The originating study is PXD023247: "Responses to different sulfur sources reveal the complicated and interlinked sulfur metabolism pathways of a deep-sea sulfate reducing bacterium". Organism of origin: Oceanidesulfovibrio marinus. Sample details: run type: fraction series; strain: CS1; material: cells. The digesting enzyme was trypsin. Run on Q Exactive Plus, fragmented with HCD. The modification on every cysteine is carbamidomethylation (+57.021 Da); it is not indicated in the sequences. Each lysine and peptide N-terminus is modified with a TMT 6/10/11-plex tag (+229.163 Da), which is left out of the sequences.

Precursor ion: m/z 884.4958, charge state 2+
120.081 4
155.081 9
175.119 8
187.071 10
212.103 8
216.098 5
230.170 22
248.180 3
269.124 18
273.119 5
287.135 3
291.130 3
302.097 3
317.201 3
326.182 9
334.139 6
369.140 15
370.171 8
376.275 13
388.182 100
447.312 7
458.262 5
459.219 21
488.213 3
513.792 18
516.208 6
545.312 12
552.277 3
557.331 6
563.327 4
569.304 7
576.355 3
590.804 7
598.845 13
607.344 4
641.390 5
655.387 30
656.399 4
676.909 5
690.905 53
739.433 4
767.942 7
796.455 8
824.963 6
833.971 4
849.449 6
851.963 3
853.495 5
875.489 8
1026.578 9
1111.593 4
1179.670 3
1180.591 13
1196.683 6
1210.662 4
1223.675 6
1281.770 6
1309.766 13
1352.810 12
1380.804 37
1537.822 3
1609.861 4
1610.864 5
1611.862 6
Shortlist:
1. SIDRPIDVALAPGGGT (99%)
Mods: only the fixed ones | Explained intensity: 67% | Bond coverage: 11 of 15 | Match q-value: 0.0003 | Neutral mass: 1766.977 Da
Peak identities: y4 at 291.130; y5 at 388.182; y6 at 459.219; y13 at 1223.675; b1 at 317.201; b3 at 545.312; b7 at 1026.578; b8(2+) at 563.327; b9 at 1196.683; b9(2+) at 598.845; b10 at 1309.766; b10(2+) at 655.387; b11 at 1380.804; b11(2+) at 690.905; b12(2+) at 739.433; b13(2+) at 767.942; b14(2+) at 796.455; b15(2+) at 824.963; y3-H2O at 216.098; y4-H2O at 273.119; y5-H2O at 370.171; a10 at 1281.770; a11 at 1352.810; prec-H2O(2+) at 875.489; int. PG at 155.081; int. PGG at 212.103; int. PGGG at 269.124; cleaved tag at 230.170